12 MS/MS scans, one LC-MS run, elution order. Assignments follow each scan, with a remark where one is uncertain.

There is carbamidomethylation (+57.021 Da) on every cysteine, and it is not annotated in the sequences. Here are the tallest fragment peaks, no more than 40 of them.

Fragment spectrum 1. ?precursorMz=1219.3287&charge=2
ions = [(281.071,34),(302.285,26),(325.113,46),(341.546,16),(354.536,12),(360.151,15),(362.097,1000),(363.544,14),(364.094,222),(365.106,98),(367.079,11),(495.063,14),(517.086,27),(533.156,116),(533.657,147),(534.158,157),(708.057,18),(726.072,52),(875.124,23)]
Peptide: none found

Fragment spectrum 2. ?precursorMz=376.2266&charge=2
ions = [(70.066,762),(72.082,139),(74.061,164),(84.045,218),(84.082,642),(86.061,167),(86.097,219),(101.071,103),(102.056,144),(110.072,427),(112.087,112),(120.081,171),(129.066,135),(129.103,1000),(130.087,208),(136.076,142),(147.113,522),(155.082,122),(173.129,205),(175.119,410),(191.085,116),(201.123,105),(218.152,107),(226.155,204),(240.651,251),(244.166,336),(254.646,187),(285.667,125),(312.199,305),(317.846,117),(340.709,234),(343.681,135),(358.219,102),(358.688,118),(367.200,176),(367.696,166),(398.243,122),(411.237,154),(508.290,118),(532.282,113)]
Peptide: AGPKGPPK
Confidence: strong
Error: -0.2 ppm
Matched intensity: 54%
Cleavages seen: 6 of 7
Fragment assignments:
ion	m/z
imm P	70.066
imm K-NH3	84.082
a2	101.071
b2	129.066
y1-H2O	129.103
y1-NH3	130.087
y1	147.113
y2-H2O	226.155
y2	244.166
b6^2	254.646
y6^2	312.199
y7^2	340.709
y4	398.243
b5	411.237
b6	508.290

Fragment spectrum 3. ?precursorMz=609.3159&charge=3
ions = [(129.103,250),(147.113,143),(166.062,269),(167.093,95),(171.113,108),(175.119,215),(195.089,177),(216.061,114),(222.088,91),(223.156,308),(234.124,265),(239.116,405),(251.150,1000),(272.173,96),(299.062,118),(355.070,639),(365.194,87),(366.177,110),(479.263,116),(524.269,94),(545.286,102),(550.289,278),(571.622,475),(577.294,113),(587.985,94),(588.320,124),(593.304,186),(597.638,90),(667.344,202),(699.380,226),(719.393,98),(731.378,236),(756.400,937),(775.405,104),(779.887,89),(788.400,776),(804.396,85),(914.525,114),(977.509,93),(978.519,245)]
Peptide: LHNQAAM[+15.9949]LRPATTTER
Confidence: strong
Error: -0.3 ppm
Matched intensity: 51%
Cleavages seen: 5 of 15
Fragment assignments:
ion	m/z
y1	175.119
a2	223.156
b2	251.150
b3	365.194
y15^3	571.622
precursor-CH4SO^3	587.985
precursor-CH4SO^3 M+1	588.320
y12^2	667.344
y13-CH4SO^2	699.380
y13^2	731.378
y14-CH4SO^2	756.400
y14-NH3^2	779.887
y14^2	788.400

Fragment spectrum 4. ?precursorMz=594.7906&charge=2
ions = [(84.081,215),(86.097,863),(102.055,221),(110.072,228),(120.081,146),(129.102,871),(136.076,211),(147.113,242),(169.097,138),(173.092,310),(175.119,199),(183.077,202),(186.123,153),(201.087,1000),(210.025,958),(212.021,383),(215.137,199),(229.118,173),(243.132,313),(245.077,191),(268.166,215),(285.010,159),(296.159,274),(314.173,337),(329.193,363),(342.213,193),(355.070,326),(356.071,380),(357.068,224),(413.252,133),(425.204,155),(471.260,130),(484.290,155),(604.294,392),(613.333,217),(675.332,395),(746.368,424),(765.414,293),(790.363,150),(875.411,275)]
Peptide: LEAAEEELER
Confidence: weak
Fragment assignments:
ion	m/z
imm L/I	86.097
imm E	102.055
y1	175.119
a2	215.137
b2	243.132
b3-H2O	296.159
b3	314.173
y5	675.332
y7	875.411

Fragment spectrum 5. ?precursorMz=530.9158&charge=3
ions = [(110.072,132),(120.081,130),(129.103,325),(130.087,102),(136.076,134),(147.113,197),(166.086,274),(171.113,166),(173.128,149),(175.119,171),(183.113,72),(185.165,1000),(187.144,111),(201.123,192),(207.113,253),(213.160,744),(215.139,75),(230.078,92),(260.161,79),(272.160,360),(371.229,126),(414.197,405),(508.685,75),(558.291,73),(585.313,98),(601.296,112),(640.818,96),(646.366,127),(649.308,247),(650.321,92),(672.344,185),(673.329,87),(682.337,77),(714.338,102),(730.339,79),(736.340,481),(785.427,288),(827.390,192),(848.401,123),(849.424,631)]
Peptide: unknown

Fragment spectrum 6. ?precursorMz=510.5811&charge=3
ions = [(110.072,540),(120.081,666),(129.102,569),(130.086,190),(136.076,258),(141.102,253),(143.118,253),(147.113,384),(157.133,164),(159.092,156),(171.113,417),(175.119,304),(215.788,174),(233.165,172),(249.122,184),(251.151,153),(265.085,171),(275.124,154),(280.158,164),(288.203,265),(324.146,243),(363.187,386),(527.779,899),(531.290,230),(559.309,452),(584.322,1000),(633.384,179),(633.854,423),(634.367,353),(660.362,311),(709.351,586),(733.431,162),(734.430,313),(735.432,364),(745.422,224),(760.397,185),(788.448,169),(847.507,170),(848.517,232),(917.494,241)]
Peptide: no confident match

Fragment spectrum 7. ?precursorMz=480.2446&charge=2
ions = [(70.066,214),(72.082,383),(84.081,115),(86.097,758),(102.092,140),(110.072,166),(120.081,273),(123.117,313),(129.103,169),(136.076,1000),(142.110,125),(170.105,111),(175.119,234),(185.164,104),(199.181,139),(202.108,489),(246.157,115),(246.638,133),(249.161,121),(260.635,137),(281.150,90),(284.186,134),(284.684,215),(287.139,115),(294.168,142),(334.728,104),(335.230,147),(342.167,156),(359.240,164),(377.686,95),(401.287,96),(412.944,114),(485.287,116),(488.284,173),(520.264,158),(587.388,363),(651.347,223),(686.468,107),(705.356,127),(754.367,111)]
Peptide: none found

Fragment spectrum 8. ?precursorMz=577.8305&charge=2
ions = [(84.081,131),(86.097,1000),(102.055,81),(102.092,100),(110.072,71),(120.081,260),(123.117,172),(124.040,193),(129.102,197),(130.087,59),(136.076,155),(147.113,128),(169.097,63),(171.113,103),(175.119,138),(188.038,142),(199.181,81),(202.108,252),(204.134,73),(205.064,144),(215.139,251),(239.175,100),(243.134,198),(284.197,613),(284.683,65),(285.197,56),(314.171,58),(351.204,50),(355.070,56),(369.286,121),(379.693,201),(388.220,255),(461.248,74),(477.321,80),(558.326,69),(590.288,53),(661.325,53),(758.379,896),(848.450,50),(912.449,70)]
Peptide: LGLIPAEGASAR
Confidence: very strong
Error: +0.8 ppm
Matched intensity: 47%
Cleavages seen: 7 of 11
Fragment assignments:
ion	m/z
imm L/I	86.097
imm E	102.055
PA internal	169.097
b2	171.113
y1	175.119
b3	284.197
y8^2	379.693
y5	461.248
y6	590.288
y7	661.325
y8	758.379

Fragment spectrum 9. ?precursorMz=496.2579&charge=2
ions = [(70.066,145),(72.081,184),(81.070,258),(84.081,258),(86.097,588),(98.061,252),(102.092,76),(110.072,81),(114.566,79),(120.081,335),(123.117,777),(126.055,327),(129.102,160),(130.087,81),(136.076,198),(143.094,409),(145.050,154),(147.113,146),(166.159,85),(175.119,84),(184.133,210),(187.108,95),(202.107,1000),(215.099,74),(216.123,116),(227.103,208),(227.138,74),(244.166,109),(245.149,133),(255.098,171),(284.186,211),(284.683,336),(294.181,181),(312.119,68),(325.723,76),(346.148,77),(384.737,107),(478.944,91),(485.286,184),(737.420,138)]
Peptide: [+42.0106]-ADFTLSAPK
Confidence: weak
Fragment assignments:
ion	m/z
imm P	70.066
imm K-NH3	84.081
imm L/I	86.097
imm F	120.081
y1-H2O	129.102
y1-NH3	130.087
y1	147.113
y2-NH3	227.138
y2	244.166

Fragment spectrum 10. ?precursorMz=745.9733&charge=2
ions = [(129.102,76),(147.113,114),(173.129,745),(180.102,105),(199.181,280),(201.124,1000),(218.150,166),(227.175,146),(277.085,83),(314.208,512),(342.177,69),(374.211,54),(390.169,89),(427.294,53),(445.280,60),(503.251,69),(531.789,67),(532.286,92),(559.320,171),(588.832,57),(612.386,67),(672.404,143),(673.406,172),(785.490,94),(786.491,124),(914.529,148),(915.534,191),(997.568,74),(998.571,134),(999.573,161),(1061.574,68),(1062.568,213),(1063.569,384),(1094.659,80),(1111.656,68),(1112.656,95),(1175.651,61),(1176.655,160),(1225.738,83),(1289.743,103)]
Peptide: LLAVGAGALLPGGLLR
Confidence: weak
Fragment assignments:
ion	m/z
a2	199.181
b2	227.175
y6	612.386
y12	1094.659
Probable second peptide in the scan: TVLIM[+15.9949]ELINNIAK, charge 2, m/z 744.43; its peaks: y1 147.113, b2 201.124, y2 218.150, b3 314.208, b4 427.294, y4 445.280, y5 559.320, y6 672.404, y7 785.490, y8 914.529

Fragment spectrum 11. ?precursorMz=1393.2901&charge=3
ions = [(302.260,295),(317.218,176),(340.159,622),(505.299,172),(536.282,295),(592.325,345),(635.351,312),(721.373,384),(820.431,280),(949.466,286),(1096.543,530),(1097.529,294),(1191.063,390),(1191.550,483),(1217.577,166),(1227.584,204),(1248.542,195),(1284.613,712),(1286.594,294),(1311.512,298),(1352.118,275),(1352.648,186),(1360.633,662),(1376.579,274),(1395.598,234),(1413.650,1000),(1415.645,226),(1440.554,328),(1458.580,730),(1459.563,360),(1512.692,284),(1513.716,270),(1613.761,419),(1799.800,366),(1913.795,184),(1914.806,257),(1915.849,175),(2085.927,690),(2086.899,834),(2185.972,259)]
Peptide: DLISGDEM[+15.9949]M[+15.9949]TDAFPQNPVVGNDGETVEGMFEVESSTAVK
Confidence: strong
Error: +3.5 ppm
Matched intensity: 62%
Cleavages seen: 15 of 38
Fragment assignments:
ion	m/z
y3	317.218
PQN internal	340.159
y5	505.299
PQNPV internal	536.282
y6	592.325
PQNPVV internal	635.351
y7	721.373
y8	820.431
y9	949.466
y10	1096.543
y23^2	1191.063
y11	1227.584
y12	1284.613
b12	1311.512
y26-NH3^2	1352.118
y26^2	1360.633
y13	1413.650
b13-H2O	1440.554
b13	1458.580
y15	1613.761
y20	2085.927

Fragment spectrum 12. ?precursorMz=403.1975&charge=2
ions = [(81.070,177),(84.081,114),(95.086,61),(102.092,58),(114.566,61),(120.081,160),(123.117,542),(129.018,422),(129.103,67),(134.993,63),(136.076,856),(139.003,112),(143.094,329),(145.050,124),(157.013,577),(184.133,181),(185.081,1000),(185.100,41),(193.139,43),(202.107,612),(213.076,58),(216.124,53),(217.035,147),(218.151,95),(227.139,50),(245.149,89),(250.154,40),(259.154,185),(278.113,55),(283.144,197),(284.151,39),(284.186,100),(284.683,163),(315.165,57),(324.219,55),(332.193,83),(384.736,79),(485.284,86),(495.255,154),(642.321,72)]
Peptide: unidentified

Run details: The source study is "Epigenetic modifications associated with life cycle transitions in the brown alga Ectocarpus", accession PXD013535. Sample source (organism): Ectocarpus siliculosus. Conditions of this sample: strain: Ec32; material: histones from isolated nuclei; extract: acid-extracted histones, SDS-PAGE gel band, protease digest. The protease used was trypsin. Setup: Q Exactive HF-X, HCD.